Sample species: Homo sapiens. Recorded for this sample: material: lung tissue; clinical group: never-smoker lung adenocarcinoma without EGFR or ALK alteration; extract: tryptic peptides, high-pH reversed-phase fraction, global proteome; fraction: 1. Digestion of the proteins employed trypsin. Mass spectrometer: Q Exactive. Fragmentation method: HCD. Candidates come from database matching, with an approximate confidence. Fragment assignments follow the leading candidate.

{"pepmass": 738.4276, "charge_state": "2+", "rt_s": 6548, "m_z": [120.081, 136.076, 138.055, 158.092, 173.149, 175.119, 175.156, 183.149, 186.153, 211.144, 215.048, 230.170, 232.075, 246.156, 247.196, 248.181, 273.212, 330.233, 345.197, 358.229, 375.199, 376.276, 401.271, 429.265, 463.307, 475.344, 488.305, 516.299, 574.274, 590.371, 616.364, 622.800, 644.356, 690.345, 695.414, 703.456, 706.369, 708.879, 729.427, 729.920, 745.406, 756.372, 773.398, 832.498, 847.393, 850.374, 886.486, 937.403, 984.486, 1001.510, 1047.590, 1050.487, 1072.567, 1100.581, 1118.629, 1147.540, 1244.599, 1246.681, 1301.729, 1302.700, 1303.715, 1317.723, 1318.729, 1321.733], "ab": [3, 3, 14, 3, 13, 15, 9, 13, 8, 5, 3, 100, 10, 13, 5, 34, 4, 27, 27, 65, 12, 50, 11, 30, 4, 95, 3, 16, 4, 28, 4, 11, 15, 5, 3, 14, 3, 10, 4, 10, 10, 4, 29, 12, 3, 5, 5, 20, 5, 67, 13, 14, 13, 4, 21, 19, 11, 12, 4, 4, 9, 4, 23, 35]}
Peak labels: 376.276 [y1 +K[TMT6plex]], 475.344 [y2 +V], 590.371 [y3 +D], 703.456 [y4 +L], 832.498 [y5 +E], 1047.590 [y7 +SQ], 1118.629 [y8 +A], 358.229 [b1 +[TMT6plex]-Q], 429.265 [b2 +A], 516.299 [b3 +S], 644.356 [b4 +Q], 773.398 [b5 +E], 886.486 [b6 +L], 1001.510 [b7 +D], 1100.581 [b8 +V], 756.372 [b5-NH3], 984.486 [b7-NH3], 330.233 [a1], 401.271 [a2], 488.305 [a3], 616.364 [a4], 745.406 [a5], 729.427 [precursor-H2O^2], 729.920 [precursor-NH3^2], 230.170 [whole tag]
Likeliest peptide: [TMT6plex]-QASQELDVK[TMT6plex]
How sure: confident
Chemical formula: C58[13C]8H112N14[15N]2O21
Error: +0.6 ppm
Bonds covered: 8 of 8
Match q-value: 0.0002
Organism: Homo sapiens
Stretches of unproven order: none